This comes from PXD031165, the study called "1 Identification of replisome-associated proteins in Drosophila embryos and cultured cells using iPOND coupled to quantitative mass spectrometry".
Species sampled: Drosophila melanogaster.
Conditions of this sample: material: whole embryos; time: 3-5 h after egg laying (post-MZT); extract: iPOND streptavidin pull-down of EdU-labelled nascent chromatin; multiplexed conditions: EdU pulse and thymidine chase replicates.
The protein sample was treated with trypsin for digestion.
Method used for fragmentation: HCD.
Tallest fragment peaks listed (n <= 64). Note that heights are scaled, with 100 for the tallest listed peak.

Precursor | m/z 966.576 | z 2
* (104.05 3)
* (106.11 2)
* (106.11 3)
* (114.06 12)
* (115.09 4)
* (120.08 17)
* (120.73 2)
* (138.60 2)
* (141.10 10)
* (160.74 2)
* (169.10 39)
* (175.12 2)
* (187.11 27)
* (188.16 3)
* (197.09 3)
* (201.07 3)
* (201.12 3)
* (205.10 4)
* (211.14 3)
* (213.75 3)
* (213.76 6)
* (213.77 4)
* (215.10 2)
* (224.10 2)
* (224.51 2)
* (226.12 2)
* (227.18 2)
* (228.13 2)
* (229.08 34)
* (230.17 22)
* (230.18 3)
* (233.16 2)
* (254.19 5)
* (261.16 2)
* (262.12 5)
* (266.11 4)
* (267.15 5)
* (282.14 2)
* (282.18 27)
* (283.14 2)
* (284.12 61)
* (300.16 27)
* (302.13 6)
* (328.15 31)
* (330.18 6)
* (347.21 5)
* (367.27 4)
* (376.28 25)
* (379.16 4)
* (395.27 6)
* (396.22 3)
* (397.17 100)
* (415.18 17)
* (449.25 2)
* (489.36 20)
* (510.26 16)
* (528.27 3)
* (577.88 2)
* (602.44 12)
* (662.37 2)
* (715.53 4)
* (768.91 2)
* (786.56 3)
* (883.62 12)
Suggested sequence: (ac)-ADVSLFFGGLPAILLK(tmt) (prob. 99%)
Bond coverage: 11 of 15; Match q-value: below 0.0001; Species: Drosophila melanogaster
Marked peaks:
376.28 → y1
489.36 → y2
602.44 → y3
715.53 → y4
786.56 → y5
883.62 → y6
114.06 → b1
229.08 → b2
328.15 → b3
415.18 → b4
528.27 → b5
397.17 → b4-H2O
510.26 → b5-H2O
300.16 → a3
141.10 → int PA-CO
169.10 → int PA
187.11 → int VS
201.12 → int SL
205.10 → int FG
211.14 → int LP
215.10 → int DV
227.18 → int IL
228.13 → int GGL
233.16 → int LF-CO
261.16 → int LF
262.12 → int FGG
282.18 → int LPA
284.12 → int DVS-H2O
302.13 → int DVS
395.27 → int LPAI
120.08 → immonium F
230.17 → intact tag